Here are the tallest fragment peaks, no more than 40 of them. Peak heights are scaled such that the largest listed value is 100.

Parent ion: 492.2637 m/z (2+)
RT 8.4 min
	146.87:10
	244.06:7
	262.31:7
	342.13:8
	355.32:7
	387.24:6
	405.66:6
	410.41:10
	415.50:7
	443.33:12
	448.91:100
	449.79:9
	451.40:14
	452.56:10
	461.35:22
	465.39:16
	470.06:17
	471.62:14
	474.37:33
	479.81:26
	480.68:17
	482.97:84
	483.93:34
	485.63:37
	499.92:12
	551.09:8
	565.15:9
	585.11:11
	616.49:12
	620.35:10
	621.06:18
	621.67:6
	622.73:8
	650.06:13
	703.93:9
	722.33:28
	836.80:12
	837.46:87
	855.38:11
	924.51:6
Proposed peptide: RIYSTTDK (0.95)
Modified residues: none
Mass error: +4.6 ppm
Intensity explained: 32%
Cleavages seen: 4 of 7
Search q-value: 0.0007
Source protein: Glucose-6-phosphate isomerase (pgi, A0A2T5IJ61)
Protein positions: 174-181
Taxon: Trichococcus patagoniensis
Peaks accounted for:
	146.87:10 y1+
	244.06:7 y2-H2O+
	262.31:7 y2+
	342.13:8 unknown
	355.32:7 unknown
	387.24:6 unknown
	405.66:6 unknown
	410.41:10 unknown
	415.50:7 unknown
	443.33:12 unknown
	448.91:100 unknown
	449.79:9 unknown
	451.40:14 unknown
	452.56:10 unknown
	461.35:22 unknown
	465.39:16 unknown
	470.06:17 unknown
	471.62:14 unknown
	474.37:33 unknown
	479.81:26 unknown
	480.68:17 unknown
	482.97:84 p-H2O++
	483.93:34 unknown
	485.63:37 unknown
	499.92:12 unknown
	551.09:8 y5+
	565.15:9 unknown
	585.11:11 unknown
	616.49:12 unknown
	620.35:10 unknown
	621.06:18 b5+
	621.67:6 unknown
	622.73:8 unknown
	650.06:13 unknown
	703.93:9 unknown
	722.33:28 b6+
	836.80:12 unknown
	837.46:87 b7+
	855.38:11 unknown
	924.51:6 unknown

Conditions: The material is from Trichococcus patagoniensis. Conditions of this sample: strain: DSM 18806T; material: cells; treatment: growth at 0 °C; extract: French press lysate, in-gel tryptic digest; fraction: gel slice b. Proteolysis was carried out with trypsin. Note that the data were acquired on LTQ Orbitrap with CID fragmentation. Fragment masses are of low resolution, good to about 0.5 m/z.